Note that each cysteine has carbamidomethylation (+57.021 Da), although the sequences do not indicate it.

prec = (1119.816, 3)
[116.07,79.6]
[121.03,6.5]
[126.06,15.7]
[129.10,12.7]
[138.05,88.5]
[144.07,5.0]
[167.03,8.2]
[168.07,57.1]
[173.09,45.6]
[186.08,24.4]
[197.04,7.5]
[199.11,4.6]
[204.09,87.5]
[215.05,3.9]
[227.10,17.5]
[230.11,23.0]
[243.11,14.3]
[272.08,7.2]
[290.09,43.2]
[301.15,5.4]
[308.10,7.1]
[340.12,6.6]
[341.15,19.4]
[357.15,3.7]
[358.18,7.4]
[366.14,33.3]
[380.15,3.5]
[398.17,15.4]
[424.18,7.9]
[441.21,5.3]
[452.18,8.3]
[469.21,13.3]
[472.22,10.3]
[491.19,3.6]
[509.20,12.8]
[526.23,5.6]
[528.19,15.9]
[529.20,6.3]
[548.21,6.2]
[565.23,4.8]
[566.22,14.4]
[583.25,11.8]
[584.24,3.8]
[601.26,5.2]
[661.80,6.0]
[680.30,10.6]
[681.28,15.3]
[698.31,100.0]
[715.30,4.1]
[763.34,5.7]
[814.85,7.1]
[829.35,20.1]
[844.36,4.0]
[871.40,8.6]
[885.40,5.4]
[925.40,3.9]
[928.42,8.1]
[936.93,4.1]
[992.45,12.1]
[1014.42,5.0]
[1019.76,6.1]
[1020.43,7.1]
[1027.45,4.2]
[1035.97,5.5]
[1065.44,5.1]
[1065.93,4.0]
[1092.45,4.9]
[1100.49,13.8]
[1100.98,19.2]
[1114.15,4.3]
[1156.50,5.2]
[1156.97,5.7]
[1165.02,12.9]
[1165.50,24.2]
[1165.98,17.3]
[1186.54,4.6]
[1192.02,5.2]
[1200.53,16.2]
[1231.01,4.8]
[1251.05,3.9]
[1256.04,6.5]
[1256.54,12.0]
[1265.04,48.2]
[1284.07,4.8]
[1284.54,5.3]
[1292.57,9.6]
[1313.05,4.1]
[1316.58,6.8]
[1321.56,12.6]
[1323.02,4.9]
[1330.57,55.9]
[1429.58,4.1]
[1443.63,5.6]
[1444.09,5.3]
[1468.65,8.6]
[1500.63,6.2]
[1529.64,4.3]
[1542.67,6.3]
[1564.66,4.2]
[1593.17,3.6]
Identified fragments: y1 (116.07) | y2 (173.09) | int(PE-CO) (199.11) | int(PE) (227.10) | y3 (230.11) | int(NQ) (243.11) | y4 (301.15) | int(PEN) (341.15) | y5 (358.18) | int(PENG) (398.17) | int(PENGA) (469.21) | y6 (472.22) | int(PENGAG) (526.23) | y7-H2O (583.25) | y7-NH3 (584.24) | y7 (601.26) | y8-H2O (680.30) | y8-NH3 (681.28) | y8 (698.31) | b14 2+ (814.85) | y9 (829.35) | b15 2+ (871.40) | b8 (885.40) | b16 2+ (928.42) | b17 2+ (992.45) | b18-NH3 2+ (1027.45) | b18 2+ (1035.97) | b19 2+ (1100.49) | prec-NH3 3+ (1114.15) | b20-NH3 2+ (1156.50) | b20 2+ (1165.02) | b21-NH3 2+ (1192.02) | b21 2+ (1200.53) | b22-H2O 2+ (1256.04) | b22-NH3 2+ (1256.54) | b22 2+ (1265.04) | b23-H2O 2+ (1321.56) | b23 2+ (1330.57) | b25 2+ (1443.63) | b26 2+ (1500.63) | b28 2+ (1564.66) | b29 2+ (1593.17)
Top hit: KAPESQEDEEERAELNQSEEAEMPENGAGGP
Estimated confidence: very high, 99%
Other candidates: none in contention
Explained intensity: 49%
Bond coverage: 18 of 30

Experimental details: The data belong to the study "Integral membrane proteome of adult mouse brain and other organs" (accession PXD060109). The sample originates from Mus musculus. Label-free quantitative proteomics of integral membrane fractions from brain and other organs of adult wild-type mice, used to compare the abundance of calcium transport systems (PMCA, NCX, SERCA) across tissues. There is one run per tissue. Experimental condition: genotype: wild type; material: lung; extract: integral membrane fraction (carbonate-extracted); time: adult. Cleavage enzyme: trypsin.